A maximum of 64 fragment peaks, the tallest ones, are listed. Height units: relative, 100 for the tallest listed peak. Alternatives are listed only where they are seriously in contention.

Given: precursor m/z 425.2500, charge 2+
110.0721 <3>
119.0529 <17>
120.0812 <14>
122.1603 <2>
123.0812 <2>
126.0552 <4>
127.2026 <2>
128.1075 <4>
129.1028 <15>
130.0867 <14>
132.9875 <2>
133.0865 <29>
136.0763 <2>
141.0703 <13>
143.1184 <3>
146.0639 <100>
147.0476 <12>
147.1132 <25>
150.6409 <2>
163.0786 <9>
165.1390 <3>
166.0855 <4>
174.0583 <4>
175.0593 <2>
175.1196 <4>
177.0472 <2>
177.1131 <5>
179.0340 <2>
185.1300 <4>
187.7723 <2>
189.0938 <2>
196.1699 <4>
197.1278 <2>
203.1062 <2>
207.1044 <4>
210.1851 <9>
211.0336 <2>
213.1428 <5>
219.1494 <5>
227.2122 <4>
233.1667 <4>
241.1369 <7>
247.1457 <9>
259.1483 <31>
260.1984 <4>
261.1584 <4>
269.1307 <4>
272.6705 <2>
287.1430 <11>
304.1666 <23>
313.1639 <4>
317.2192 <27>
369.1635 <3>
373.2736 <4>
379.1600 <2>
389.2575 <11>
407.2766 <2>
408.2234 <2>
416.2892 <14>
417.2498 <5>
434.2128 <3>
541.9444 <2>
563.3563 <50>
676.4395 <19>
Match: [Acetyl]-MIFVGIK, fairly confident
Modified residues: acetylation on the N-terminus | Elemental formula: C41H68N8O9S | Calculated mass: 848.4830 Da | Error: +2.9 ppm | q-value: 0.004 | From protein: Cytochrome c (CYCS, P99999) | Protein positions: 81-87
Annotation: 146.0639 a1 | 563.3563 y5 | 259.1483 a2 | 317.2192 y3 | 147.1132 y1 | 304.1666 internal-FVG | 676.4395 y6 | 129.1028 y1-H2O | 120.0812 F immonium | 130.0867 y1-NH3 | 416.2892 y4 | 287.1430 b2 | 247.1457 internal-FV | 219.1494 internal-FV-CO | 417.2498 internal-IFVG | 260.1984 y2 | 261.1584 internal-IF | 174.0583 b1 | 269.1307 b2-H2O | 233.1667 internal-IF-CO | 434.2128 b3

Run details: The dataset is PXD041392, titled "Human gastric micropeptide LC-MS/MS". The sample was taken from Homo sapiens. Peptides were produced with trypsin as the protease. Spectrometer: Orbitrap Fusion Lumos.